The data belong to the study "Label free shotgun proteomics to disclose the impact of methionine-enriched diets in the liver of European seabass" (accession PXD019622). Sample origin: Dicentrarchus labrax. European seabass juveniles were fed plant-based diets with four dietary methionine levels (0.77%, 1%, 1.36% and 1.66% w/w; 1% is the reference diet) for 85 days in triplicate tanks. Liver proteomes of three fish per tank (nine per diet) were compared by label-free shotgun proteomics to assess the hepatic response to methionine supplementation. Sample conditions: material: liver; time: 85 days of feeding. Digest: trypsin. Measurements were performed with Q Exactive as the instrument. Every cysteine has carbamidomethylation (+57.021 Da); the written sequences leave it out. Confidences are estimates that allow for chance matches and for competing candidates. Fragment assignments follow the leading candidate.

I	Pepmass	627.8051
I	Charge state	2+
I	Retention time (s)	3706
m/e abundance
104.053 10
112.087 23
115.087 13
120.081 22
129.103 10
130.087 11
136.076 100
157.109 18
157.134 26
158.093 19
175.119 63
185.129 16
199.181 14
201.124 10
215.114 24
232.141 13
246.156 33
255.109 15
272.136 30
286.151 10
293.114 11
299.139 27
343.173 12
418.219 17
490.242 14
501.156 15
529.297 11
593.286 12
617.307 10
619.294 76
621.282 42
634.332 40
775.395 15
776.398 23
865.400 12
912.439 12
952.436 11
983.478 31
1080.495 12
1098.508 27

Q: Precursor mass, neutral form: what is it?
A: The neutral mass is 1253.596 Da, from (m/z − 1.00728) × 2.

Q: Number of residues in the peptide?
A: Residue count: 11.

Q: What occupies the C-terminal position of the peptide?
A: The residue is arginine (R).

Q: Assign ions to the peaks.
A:
175.119,y_1
232.141,y_2
634.332,y_6
912.439,y_8
983.478,y_9
1098.508,y_10
272.136,b_2
343.173,b_3
490.242,b_4
621.282,b_5
865.400,b_7
952.436,b_8
1080.495,b_10
157.109,y_1-H2O
158.093,y_1-NH3
215.114,y_2-NH3
286.151,y_3-NH3
617.307,y_6-NH3
255.109,b_2-NH3
593.286,a_5
619.294,prec-NH3 2+
104.053,imm M
112.087,imm R-NH3
120.081,imm F

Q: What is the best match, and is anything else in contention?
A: RDAFMPFSAGR - high, 99%

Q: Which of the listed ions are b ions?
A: b2, b3, b4, b5, b7, b8 and b10.